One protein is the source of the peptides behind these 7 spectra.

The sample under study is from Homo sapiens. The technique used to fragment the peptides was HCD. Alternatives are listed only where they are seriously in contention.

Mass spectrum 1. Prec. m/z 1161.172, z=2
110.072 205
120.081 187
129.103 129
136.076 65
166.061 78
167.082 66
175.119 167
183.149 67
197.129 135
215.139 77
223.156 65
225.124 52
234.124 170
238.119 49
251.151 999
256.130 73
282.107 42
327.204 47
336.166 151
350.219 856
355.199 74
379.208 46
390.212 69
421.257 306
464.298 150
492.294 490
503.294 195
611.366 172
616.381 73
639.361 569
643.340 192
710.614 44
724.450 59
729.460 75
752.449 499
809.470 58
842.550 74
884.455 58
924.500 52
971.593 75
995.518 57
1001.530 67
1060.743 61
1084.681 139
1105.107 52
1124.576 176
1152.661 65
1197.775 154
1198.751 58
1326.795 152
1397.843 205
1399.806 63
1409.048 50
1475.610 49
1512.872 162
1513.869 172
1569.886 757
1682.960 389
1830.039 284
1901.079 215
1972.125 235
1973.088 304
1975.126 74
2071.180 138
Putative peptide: LHVAAFLGDAEIIELLILSGAR 0.99
Peak assignments: immonium H (110.072), immonium F (120.081), y1 (175.119), a2 (223.156), b2 (251.151), b3 (350.219), int. HVAA (379.208), y4 (390.212), b4 (421.257), a5 (464.298), b5 (492.294), y5 (503.294), a6 (611.366), y6 (616.381), b6 (639.361), a7 (724.450), y7 (729.460), b7 (752.449), b8 (809.470), y8 (842.550), b9 (924.500), y9 (971.593), b10 (995.518), y10 (1084.681), b11 (1124.576), p-NH3++ (1152.661), y11 (1197.775), y12 (1326.795), y13 (1397.843), y14 (1512.872), y14 isotope (1513.869), y15 (1569.886), y16 (1682.960), y17 (1830.039), y18 (1901.079), y19 (1972.125), y20 (2071.180)

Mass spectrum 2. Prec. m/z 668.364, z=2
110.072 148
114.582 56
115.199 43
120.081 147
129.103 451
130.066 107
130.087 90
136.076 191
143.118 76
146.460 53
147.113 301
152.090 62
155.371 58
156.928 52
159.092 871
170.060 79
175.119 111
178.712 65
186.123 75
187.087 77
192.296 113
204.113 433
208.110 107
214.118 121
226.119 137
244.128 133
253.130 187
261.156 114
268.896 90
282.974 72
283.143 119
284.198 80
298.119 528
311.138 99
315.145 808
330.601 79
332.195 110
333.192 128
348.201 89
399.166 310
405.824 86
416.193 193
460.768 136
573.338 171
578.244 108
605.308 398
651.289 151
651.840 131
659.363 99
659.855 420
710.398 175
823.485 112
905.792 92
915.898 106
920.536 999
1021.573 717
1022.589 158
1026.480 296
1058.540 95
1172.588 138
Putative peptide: WQTPLHVAAANK 0.99
Peak assignments: immonium H (110.072), y1-H2O (129.103), y1-NH3 (130.087), y1 (147.113), immonium W (159.092), int. AAA (214.118), y2-NH3 (244.128), y2 (261.156), b2-NH3 (298.119), b2 (315.145), y3 (332.195), int. PLH (348.201), b3-NH3 (399.166), b3 (416.193), y9++ (460.768), y6 (573.338), p-H2O++ (659.363), p-NH3++ (659.855), y7 (710.398), y8 (823.485), y9 (920.536), y10 (1021.573), b10-NH3 (1058.540), b11-NH3 (1172.588)

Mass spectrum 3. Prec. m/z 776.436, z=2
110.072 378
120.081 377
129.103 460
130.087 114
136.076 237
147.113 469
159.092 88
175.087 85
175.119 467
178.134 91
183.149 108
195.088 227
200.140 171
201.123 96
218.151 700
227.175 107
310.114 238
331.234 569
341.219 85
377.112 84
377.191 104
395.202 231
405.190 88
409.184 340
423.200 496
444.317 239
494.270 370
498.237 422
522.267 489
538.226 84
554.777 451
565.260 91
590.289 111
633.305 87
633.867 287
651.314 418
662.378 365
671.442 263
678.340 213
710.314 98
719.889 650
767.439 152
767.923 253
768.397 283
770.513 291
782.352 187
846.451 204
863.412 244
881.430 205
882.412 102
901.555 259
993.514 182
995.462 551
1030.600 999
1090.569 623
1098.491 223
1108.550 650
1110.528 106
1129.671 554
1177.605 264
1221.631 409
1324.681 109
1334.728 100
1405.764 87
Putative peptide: LN[Deamidated]GHVEMVNLLLAK 0.99
Peak assignments: immonium H (110.072), y1-H2O (129.103), y1-NH3 (130.087), y1 (147.113), int. GH (195.088), y2-H2O (200.140), a2 (201.123), y2 (218.151), int. LL (227.175), int. N[Deamidated]GH (310.114), y3 (331.234), int. NLL (341.219), a4 (395.202), b4-H2O (405.190), int. N[Deamidated]GHV (409.184), b4 (423.200), y4 (444.317), a5 (494.270), b9++ (498.237), b5 (522.267), b10++ (554.777), b6-H2O (633.305), y11++ (633.867), b6 (651.314), y12++ (662.378), y6 (671.442), y13++ (719.889), p-NH3++ (767.923), y7 (770.513), b7 (782.352), b8-H2O (863.412), b8 (881.430), y8 (901.555), b9 (995.462), y9 (1030.600), b10 (1108.550), y10 (1129.671), b11 (1221.631), b12 (1334.728), b13 (1405.764)

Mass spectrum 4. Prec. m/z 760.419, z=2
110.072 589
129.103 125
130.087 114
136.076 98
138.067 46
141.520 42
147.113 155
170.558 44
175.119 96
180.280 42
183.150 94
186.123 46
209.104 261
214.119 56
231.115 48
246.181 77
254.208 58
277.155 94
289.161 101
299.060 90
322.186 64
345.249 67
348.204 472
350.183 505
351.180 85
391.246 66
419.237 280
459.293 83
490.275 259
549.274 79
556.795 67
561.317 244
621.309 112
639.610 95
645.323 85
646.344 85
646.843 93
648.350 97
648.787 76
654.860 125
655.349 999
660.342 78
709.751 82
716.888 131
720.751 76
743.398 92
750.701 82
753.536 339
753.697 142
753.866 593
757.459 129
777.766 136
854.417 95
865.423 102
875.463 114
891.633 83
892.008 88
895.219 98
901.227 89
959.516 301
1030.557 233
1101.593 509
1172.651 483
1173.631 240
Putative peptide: PLHAAASN[Deamidated]GQINVVK 0.99
Peak assignments: immonium H (110.072), y1-H2O (129.103), y1-NH3 (130.087), y1 (147.113), a2 (183.150), int. NV-CO (186.123), int. HA (209.104), int. NV (214.119), y2 (246.181), int. LHA (322.186), y3 (345.249), b3 (348.204), int. HAAA (351.180), a4 (391.246), b4 (419.237), y4 (459.293), b5 (490.275), b6 (561.317), y13-H2O++ (646.344), y13-NH3++ (646.843), b7 (648.350), y13++ (655.349), y7 (757.459), y9 (959.516), y10 (1030.557), y11 (1101.593)

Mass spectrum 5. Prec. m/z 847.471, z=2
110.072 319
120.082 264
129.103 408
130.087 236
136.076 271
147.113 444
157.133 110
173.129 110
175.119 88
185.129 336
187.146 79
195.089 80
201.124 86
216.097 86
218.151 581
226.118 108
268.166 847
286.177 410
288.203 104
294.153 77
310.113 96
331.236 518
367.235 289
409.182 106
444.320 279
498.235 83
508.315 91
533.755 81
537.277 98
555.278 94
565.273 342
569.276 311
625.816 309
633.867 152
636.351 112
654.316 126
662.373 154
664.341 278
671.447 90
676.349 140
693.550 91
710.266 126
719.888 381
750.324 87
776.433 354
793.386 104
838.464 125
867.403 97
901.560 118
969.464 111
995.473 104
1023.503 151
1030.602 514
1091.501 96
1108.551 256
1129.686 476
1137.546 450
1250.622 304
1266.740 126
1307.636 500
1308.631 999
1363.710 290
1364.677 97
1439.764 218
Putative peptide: AALN[Deamidated]GHVEMVNLLLAK 0.99
Peak assignments: immonium H (110.072), y1-H2O (129.103), y1-NH3 (130.087), y1 (147.113), int. AL-CO (157.133), int. AL (185.129), int. GH (195.089), y2-NH3 (201.124), y2 (218.151), int. N[Deamidated]GH (310.113), y3 (331.236), int. N[Deamidated]GHV (409.182), y4 (444.320), a6 (537.277), b6 (565.273), b11++ (569.276), b12++ (625.816), y11++ (633.867), a7 (636.351), y12++ (662.373), b7 (664.341), y6 (671.447), y13++ (719.888), y14++ (776.433), b8 (793.386), p-H2O++ (838.464), y8 (901.560), b10 (1023.503), y9 (1030.602), y10 (1129.686), b11 (1137.546), b12 (1250.622), y11 (1266.740), b13 (1363.710)

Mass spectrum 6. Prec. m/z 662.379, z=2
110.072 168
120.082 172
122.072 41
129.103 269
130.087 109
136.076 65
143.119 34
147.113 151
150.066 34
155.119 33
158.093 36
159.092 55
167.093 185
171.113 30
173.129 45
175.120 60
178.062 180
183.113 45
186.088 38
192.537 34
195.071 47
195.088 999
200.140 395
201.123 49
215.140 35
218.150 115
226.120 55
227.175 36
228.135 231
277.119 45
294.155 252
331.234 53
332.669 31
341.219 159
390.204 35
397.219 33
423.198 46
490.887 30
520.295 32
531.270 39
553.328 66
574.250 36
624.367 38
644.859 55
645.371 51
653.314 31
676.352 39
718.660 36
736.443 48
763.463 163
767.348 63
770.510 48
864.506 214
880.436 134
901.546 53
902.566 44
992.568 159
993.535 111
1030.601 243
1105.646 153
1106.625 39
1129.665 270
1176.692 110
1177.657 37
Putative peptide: GHVEMVNLLLAK 0.99
Peak assignments: immonium H (110.072), y1-H2O (129.103), y1-NH3 (130.087), y1 (147.113), a2 (167.093), b2 (195.088), y2-H2O (200.140), y2-NH3 (201.123), y2 (218.150), int. LL (227.175), b3 (294.155), y3 (331.234), b4 (423.198), b6 (653.314), b7 (767.348), y7 (770.510), b8 (880.436), y8 (901.546), b9 (993.535), y9 (1030.601), y10 (1129.665), b11 (1177.657)
Another precursor seems to contribute: NLINATNAALQTPLHVAAR, 3+, precursor 663.38. Ions: y1 (175.120), b2 (228.135), b3 (341.219), y7 (763.463), y8 (864.506), y9 (992.568), y10 (1105.646), y11 (1176.692)

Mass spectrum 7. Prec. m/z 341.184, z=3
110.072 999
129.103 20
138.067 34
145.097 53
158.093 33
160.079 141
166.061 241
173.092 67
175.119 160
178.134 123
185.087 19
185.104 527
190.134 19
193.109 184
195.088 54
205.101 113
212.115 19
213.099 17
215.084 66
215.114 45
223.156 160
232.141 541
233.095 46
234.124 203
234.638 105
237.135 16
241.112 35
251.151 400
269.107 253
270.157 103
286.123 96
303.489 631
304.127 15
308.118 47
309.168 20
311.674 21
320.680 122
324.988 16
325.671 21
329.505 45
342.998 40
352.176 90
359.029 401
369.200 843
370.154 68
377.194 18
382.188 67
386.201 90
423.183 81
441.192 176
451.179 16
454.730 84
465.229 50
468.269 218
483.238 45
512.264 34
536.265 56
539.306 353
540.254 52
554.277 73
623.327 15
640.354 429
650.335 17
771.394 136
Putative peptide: LHMTAVHGR 0.99
Peak assignments: immonium H (110.072), int. TA-CO (145.097), y1-NH3 (158.093), int. TA (173.092), y1 (175.119), y3++ (185.104), int. HG (195.088), int. MT-CO (205.101), int. MT-H2O (215.084), y2-NH3 (215.114), a2 (223.156), y2 (232.141), int. MT (233.095), y4++ (234.638), int. VH (237.135), int. HM-CO (241.112), b2 (251.151), int. HM (269.107), y5++ (270.157), y8+++ (303.489), y6-H2O++ (311.674), y6++ (320.680), y3-NH3 (352.176), y3 (369.200), int. HMT (370.154), y7-H2O++ (377.194), b3 (382.188), y7++ (386.201), int. HMTA (441.192), y8++ (454.730), b4-H2O (465.229), y4 (468.269), b4 (483.238), b5-H2O (536.265), y5 (539.306), b5 (554.277), y6-NH3 (623.327), y6 (640.354), y7 (771.394)

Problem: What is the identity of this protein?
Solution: Serine/threonine-protein phosphatase 6 regulatory ankyrin repeat subunit B (ANKRD44, Q8N8A2).

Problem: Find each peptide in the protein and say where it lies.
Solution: LHVAAFLGDAEIIELLILSGAR (45-66), WQTPLHVAAANK (107-118), AALNGHVEMVNLLLAK (147-162), LNGHVEMVNLLLAK (149-162), GHVEMVNLLLAK (151-162), PLHAAASNGQINVVK (209-223), LHMTAVHGR (310-318).

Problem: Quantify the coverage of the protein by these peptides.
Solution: Sequence coverage is 7% (74 of 993 residues).